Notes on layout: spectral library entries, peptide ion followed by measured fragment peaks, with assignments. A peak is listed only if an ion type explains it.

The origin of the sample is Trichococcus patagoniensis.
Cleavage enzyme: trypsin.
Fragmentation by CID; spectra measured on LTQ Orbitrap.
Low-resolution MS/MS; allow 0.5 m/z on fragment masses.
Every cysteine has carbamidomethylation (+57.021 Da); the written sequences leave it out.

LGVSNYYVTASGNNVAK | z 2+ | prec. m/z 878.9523
861.33/100 y9
1123.38/73 y11
960.34/55 y10
689.34/51 y7
760.37/39 y8
1286.36/22 y12
780.15/19 b7-NH3
896.21/16 b8
1539.33/14 b15
617.01/14 b6-NH3
1050.30/14 b10-H2O
1400.37/13 y13
602.29/13 y6
1155.25/12 b11
634.18/7 b6
779.05/7 b7-H2O
1487.46/6 y14
797.27/6 b7
616.03/5 b6-H2O
961.26/5 y10 isotope
980.26/5 b9-NH3
1326.31/4 b13
843.18/4 y9-H2O
869.74/4 precursor-H2O^2+
942.31/3 y10-H2O
1440.44/3 b14
452.95/3 b5-H2O
545.29/3 y5
671.19/2 y7-H2O
Estimated confidence: 99%

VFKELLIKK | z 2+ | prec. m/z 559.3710
501.26/100 y4
550.38/48 precursor-H2O^2+
502.08/38 y4 isotope
743.73/10 y6
871.48/7 y7
509.86/5 y8^2+
971.56/5 b8
730.56/3 b6
853.49/3 y7-H2O
275.16/2 y2
731.51/2 b6 isotope
Estimated confidence: 99%